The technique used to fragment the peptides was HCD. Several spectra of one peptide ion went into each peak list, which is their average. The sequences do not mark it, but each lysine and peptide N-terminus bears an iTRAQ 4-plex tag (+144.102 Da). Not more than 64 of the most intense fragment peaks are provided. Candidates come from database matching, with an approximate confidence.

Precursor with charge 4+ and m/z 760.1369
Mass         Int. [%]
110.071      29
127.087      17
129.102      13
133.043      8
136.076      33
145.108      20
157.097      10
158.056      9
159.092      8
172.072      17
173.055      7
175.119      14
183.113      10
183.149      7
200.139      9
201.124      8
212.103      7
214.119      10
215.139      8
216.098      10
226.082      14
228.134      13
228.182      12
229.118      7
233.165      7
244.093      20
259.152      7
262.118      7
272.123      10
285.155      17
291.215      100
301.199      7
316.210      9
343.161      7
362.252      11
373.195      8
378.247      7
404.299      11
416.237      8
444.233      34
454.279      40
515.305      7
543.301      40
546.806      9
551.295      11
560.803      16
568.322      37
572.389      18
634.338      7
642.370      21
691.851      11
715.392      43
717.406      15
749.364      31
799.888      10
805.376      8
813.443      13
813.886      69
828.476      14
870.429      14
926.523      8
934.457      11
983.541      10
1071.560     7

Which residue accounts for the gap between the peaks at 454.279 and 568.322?
A gap of 114.043 fits asparagine (N), residue mass 114.043.

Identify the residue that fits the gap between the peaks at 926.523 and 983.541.
The match is glycine (G): gap 57.018, residue mass 57.021.

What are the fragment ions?
y1 +K	291.215
y2 +Y	454.279
y3 +N	568.322
y4 +F	715.392
y5 +L	828.476
y7 +NE	1071.560
b1 +N	259.152
b2 +N	373.195
b3 +A	444.233
b4 +V	543.301
b5 +V	642.370
b8 +GNI	926.523
b9 +G	983.541
b10++ +H	560.803
b11++ +F	634.338
b12++ +D	691.851
b13++ +D	749.364
b14++ +E	813.886
b15++ +I	870.429
b16++ +Q	934.457
y3-NH3	551.295
b14-NH3++	805.376
a3	416.237
a4	515.305
internal-VG-CO	129.102
internal-VG	157.097
internal-GN	172.072
internal-NI-CO	200.139
internal-VN	214.119
internal-NE-CO	216.098
internal-NE-H2O	226.082
internal-NI	228.134
internal-NE	244.093
internal-FN	262.118
internal-NAV	285.155
internal-VNE	343.161
Imm-H	110.071
Imm-Y	136.076
tag ion	145.108

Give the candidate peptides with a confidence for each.
NNAVVGNIGHFDDEIQVNELFNYK
Assignment confidence: 99%

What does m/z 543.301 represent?
The ion b4 accounts for m/z 543.301: the first 4 residues (NNAV), charge 1+.